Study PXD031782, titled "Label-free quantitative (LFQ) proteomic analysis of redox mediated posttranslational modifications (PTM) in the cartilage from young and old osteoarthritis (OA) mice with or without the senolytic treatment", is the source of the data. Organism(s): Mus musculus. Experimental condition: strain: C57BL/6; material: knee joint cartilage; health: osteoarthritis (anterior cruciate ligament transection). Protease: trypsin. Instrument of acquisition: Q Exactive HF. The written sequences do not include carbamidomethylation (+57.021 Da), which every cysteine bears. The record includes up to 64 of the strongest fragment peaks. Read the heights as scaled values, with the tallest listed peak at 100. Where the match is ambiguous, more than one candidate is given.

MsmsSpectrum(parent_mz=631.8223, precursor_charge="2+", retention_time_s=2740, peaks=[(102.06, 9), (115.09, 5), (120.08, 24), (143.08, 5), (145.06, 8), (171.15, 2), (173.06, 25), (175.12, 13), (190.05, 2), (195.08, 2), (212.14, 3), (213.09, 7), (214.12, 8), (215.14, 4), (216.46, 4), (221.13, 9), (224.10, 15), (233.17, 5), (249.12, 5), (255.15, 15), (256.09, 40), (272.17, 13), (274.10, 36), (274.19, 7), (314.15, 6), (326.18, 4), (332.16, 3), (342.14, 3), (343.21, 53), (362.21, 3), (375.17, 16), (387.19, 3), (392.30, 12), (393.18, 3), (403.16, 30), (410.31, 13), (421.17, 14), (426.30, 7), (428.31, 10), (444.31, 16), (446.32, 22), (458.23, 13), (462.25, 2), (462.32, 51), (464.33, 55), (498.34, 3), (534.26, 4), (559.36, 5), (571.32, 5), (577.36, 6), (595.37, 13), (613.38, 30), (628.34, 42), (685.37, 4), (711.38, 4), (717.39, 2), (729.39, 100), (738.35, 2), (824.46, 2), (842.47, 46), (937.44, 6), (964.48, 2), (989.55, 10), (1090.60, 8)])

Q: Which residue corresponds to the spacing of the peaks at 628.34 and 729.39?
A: For a gap of 101.05, the match is threonine (T), with residue mass 101.05.

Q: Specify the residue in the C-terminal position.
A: That is arginine (R).

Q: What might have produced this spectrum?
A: [Carbamyl]-ETFITGLDAPR (0.90)

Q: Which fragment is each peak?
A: 102.06: immonium E; 120.08: immonium F; 145.06: a1; 173.06: b1; 175.12: y1; 215.14: internal-IT; 221.13: internal-TF-CO; 249.12: internal-TF; 255.15: y2-NH3; 256.09: b2-H2O; 272.17: y2; 274.10: b2; 326.18: y3-NH3; 343.21: y3; 362.21: internal-TFI; 393.18: a3; 403.16: b3-H2O; 421.17: b3; 458.23: y4; 534.26: b4; 571.32: y5; 628.34: y6; 711.38: y7-H2O; 729.39: y7; 824.46: y8-H2O; 842.47: y8; 989.55: y9; 1090.60: y10

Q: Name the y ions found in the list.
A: y1, y2, y3, y4, y5, y6, y7, y8, y9 and y10.